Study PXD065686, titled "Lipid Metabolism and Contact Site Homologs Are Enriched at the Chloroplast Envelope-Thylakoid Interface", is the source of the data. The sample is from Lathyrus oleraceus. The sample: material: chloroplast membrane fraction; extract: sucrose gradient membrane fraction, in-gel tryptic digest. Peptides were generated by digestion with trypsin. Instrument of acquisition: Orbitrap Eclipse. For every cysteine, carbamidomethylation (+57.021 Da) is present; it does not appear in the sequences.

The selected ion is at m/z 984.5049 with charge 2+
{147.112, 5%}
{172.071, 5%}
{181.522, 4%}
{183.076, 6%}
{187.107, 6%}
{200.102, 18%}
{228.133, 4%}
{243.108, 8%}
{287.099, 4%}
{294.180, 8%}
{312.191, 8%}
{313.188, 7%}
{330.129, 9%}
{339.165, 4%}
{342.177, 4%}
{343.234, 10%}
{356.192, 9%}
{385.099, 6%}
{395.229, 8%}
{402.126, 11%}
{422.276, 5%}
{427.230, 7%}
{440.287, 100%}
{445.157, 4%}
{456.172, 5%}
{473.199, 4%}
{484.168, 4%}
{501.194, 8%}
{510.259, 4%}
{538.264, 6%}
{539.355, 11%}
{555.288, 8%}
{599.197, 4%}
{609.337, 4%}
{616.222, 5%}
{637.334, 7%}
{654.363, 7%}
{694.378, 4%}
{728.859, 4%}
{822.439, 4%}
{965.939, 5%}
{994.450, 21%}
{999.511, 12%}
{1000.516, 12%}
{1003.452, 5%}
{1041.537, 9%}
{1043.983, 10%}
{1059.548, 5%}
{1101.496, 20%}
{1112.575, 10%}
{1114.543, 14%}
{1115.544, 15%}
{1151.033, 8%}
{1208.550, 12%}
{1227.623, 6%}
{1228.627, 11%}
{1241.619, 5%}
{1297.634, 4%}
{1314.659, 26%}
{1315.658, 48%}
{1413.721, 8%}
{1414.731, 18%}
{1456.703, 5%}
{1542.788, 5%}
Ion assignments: 440.287 y4; 1314.659 y13; 200.102 b2; 1115.544 y11 M+1; 1114.543 y11; 1000.516 y10 M+1; 999.511 y10; 539.355 y5; 343.234 y3; 356.192 int QLN; 1413.721 y14; 555.288 b5; 243.108 int NQ; 294.180 int VPP; 313.188 b3; 654.363 b6; 637.334 b6-NH3; 427.230 b4; 183.076 b2-NH3; 1227.623 y12; 538.264 b5-NH3; 187.107 int VS; 422.276 y4-H2O; 147.112 y1; 1297.634 y13-NH3; 342.177 int NQV; 228.133 int LN
Ranking:
1. AQLNQVSLDGSSNDVPPVK, 99%
Formula: C83H138N24O31
Mass error: -0.4 ppm
Intensity explained: 52%
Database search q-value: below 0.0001
Source protein: Biotin carboxyl carrier protein of acetyl-CoA carboxylase (KIW84_033407, A0A9D5AZX0)
Residues: 60-78